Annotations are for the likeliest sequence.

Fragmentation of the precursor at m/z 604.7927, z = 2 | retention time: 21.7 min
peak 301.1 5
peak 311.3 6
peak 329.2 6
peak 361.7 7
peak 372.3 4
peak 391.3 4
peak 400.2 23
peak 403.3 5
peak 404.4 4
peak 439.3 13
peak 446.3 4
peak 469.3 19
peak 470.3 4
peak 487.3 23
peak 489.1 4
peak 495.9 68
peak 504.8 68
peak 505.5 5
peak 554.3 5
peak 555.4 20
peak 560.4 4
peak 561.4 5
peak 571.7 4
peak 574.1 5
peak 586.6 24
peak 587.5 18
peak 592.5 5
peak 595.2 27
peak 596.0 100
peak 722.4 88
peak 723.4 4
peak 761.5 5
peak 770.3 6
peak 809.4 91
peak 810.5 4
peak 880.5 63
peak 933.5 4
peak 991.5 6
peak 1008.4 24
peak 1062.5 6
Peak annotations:
596.0  precursor-18(2+)
809.4  y7
722.4  y6
495.9  y9-18(2+)
504.8  y9(2+)
880.5  y8
1008.4  y9
400.2  b4
487.3  b5
555.4  y10(2+)
469.3  b5-18
439.3  y3
361.7  y6(2+)
329.2  b3
991.5  y9-17
311.3  b3-18
770.3  b8
1062.5  b10
554.3  y4
301.1  a3
810.5  y7 13C
723.4  y6 13C
372.3  a4
933.5  b9
Peptide: VTQASPADYEK (99%)
PTMs: none | Theoretical neutral mass: 1207.5721 Da | Precursor mass error: -1.0 ppm | Share of listed intensity explained: 84% | Measured neutral mass: 1207.571 Da

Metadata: The sample was sourced from Magallana gigas. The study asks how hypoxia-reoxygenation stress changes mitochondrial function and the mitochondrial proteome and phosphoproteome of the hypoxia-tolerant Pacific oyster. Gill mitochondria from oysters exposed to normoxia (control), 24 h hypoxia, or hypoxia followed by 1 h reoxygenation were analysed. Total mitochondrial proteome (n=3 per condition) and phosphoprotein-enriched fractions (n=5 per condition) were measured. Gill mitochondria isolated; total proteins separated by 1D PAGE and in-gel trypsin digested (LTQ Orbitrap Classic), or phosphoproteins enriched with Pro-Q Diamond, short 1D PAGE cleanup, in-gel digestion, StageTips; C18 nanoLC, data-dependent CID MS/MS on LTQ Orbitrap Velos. Experimental condition: material: gill mitochondria. The digest was prepared with trypsin. Fragmentation: CID. MS2 resolution: low (0.5 m/z tolerance).